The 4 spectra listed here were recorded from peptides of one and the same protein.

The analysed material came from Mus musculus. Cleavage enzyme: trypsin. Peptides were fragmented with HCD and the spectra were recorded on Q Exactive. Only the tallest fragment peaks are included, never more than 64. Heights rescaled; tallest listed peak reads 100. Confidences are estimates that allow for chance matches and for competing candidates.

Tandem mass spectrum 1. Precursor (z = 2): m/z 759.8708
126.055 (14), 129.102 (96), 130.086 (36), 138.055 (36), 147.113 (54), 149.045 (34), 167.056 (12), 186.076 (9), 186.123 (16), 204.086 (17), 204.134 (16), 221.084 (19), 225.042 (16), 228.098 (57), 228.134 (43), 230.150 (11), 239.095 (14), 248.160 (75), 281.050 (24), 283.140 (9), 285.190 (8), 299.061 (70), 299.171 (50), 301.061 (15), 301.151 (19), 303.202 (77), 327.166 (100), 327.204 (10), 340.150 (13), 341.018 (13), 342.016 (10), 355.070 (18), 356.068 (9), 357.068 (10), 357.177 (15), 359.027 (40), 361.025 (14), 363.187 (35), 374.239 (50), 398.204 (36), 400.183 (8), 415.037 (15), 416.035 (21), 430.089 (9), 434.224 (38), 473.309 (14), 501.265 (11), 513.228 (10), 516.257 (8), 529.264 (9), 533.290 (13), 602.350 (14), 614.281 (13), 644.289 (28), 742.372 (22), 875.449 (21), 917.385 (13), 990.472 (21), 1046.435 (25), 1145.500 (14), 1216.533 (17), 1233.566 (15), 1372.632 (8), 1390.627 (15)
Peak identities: 147.113 y1 +K, 303.202 y2 +K(fo), 374.239 y3 +A, 473.309 y4 +V, 602.350 y5 +E, 875.449 y8 +GTD, 990.472 y9 +D, 1390.627 y13, 186.123 b2 +KG, 301.151 b3 +D, 529.264 b5 +EV, 644.289 b6 +D, 917.385 b9 +GTD, 1046.435 b10 +E, 1145.500 b11 +V, 1216.533 b12 +A, 1372.632 b13 +K(fo), 129.102 y1-H2O, 130.086 y1-NH3, 285.190 y2-H2O, 283.140 b3-H2O, 501.265 a5, 327.204 int. VAK(fo)
Top candidate: KGDEVDGTDEVAK(fo)K
Chance of being right: 90%

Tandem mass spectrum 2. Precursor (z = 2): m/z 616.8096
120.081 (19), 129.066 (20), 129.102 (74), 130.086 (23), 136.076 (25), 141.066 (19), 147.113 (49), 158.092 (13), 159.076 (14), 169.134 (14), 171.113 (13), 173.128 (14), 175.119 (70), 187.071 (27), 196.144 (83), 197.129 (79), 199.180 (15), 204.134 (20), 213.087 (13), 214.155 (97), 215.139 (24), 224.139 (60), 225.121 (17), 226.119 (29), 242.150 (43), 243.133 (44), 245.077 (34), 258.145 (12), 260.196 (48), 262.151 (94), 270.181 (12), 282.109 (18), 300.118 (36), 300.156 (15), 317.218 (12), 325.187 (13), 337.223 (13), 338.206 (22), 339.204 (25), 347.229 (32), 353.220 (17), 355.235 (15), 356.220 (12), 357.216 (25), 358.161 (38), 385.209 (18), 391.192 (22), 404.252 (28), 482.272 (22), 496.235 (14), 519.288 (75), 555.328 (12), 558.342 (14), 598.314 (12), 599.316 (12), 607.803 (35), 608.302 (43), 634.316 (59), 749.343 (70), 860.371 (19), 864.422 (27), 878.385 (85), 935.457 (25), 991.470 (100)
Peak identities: 175.119 y1 +R, 262.151 y2 +S, 391.192 y3 +E, 519.288 y4 +K, 634.316 y5 +D, 749.343 y6 +D, 878.385 y7 +E, 991.470 y8 +L, 496.235 y8++, 242.150 b2 +QL, 355.235 b3 +L, 158.092 y1-NH3, 860.371 y7-H2O, 224.139 b2-H2O, 225.121 b2-NH3, 337.223 b3-H2O, 338.206 b3-NH3, 214.155 a2, 607.803 precursor-H2O++, 608.302 precursor-NH3++, 215.139 int. LE-CO, 243.133 int. LE, 245.077 int. ED, 258.145 int. KE, 356.220 int. LLE, 358.161 int. LED
Top candidate: QLLEDDKESR
Chance of being right: 99%

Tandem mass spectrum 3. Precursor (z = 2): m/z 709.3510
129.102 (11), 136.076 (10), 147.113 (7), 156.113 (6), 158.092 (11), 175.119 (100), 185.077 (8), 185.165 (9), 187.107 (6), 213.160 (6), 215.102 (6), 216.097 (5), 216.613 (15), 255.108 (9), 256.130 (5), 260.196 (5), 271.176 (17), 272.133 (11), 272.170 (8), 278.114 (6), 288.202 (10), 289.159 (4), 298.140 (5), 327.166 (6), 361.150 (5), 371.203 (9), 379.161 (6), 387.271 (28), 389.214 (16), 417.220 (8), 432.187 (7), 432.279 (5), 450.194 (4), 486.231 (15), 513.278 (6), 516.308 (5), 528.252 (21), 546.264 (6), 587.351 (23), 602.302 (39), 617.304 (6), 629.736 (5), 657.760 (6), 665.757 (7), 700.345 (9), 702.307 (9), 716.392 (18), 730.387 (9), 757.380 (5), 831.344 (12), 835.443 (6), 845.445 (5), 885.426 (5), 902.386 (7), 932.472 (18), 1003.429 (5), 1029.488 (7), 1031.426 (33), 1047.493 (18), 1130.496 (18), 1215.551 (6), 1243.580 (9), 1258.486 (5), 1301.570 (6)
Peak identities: 175.119 y1 +R, 288.202 y2 +I, 387.271 y3 +V, 516.308 y4 +E, 587.351 y5 +A, 716.392 y6 +E, 932.472 y8 +SE, 1047.493 y9 +D, 602.302 y10++ +R, 215.102 b2 +VD, 371.203 b3 +R, 486.231 b4 +D, 702.307 b6 +SE, 831.344 b7 +E, 902.386 b8 +A, 1031.426 b9 +E, 1130.496 b10 +V, 1243.580 b11 +I, 158.092 y1-NH3, 271.176 y2-NH3, 1029.488 y9-H2O, 187.107 a2, 1003.429 a9, 700.345 precursor-H2O++, 185.165 int. VI-CO, 213.160 int. VI, 272.133 int. DR
Top candidate: VDRDSEEAEVIR
Chance of being right: 99%

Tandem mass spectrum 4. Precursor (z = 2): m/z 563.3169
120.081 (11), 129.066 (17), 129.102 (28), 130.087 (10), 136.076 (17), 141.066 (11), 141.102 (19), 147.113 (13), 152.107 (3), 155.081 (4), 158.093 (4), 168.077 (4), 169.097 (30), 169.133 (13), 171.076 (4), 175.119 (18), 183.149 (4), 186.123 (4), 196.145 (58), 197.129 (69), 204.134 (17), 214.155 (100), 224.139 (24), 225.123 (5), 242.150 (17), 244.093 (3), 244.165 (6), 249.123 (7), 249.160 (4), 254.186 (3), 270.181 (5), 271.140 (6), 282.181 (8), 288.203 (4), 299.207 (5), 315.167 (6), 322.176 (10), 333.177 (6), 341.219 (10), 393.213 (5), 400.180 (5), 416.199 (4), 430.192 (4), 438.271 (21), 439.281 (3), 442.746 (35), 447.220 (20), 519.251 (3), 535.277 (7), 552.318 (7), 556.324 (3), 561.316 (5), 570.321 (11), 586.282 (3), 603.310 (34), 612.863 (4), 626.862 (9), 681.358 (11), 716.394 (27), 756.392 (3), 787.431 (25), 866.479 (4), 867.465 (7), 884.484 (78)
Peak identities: 147.113 y1 +K, 204.134 y2 +G, 333.177 y3 +E, 447.220 y4 +N, 603.310 y5 +K(fo), 716.394 y6 +I, 787.431 y7 +A, 884.484 y8 +P, 442.746 y8++, 242.150 b2 +QL, 129.102 y1-H2O, 130.087 y1-NH3, 186.123 y2-H2O, 315.167 y3-H2O, 430.192 y4-NH3, 586.282 y5-NH3, 866.479 y8-H2O, 867.465 y8-NH3, 224.139 b2-H2O, 225.123 b2-NH3, 322.176 b3-NH3, 393.213 b4-NH3, 214.155 a2, 141.102 int. PA-CO, 169.097 int. PA, 244.093 int. NE, 270.181 int. IK(fo), 271.140 int. K(fo)N, 282.181 int. LPA, 341.219 int. AIK(fo), 400.180 int. K(fo)NE, 438.271 int. PAIK(fo), 552.318 int. PAIK(fo)N, 681.358 int. PAIK(fo)NE
Top candidate: QLPAIK(fo)NEGK
Chance of being right: 90%

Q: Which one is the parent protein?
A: Poly [ADP-ribose] polymerase 1 (Parp1, P11103).

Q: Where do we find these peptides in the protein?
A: QLPAIKNEGK (198-207), KGDEVDGTDEVAKK (209-222), QLLEDDKESR (572-581), VDRDSEEAEVIR (803-814).

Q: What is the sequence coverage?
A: 46 of 1013 amino acid residues (5%).